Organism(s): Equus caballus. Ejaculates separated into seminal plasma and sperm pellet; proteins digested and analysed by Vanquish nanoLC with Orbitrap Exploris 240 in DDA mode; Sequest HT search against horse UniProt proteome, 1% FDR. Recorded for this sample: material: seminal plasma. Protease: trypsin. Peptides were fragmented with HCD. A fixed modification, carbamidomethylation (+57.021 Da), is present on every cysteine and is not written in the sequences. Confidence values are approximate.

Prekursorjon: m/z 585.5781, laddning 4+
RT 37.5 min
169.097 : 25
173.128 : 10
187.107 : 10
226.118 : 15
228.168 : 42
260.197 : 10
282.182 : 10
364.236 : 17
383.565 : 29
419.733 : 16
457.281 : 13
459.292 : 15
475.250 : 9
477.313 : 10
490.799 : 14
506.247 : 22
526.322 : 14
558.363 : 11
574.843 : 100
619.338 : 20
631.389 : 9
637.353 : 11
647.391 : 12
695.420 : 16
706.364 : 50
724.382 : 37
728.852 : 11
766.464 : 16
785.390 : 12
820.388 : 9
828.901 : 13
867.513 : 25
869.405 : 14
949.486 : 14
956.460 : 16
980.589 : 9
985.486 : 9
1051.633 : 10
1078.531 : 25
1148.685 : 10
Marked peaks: y2 (260.20), y4 (459.29), y5 (558.36), y6 (695.42), y7 (766.46), y8 (867.51), y9 (980.59), y9²⁺ (490.80), y10 (1051.63), y10²⁺ (526.32), y11 (1148.69), y11²⁺ (574.84), y11³⁺ (383.57), y12²⁺ (631.39), b3 (364.24), b4 (477.31), b5 (637.35), b6 (724.38), b8 (949.49), b8²⁺ (475.25), b9 (1078.53), b5-H2O (619.34), b6-H2O (706.36), int(PA) (169.10), int(PQ) (226.12), int(LPA) (282.18)
Candidate sequences:
#1 LIHLCSPQELPALTAHVAQLK 0.99
Modified residues: only the fixed ones
Elemental formula: C105H175N29O29S
Calculated monoisotopic mass: 2338.2831 Da
Explained intensity: 72%
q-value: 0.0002
From protein: Prosaposin (PSAP, F6YQM5)
Taxon: Equus caballus
Order taken from the database: L1-H3, P7-Q8, A18-Q19, L20-K21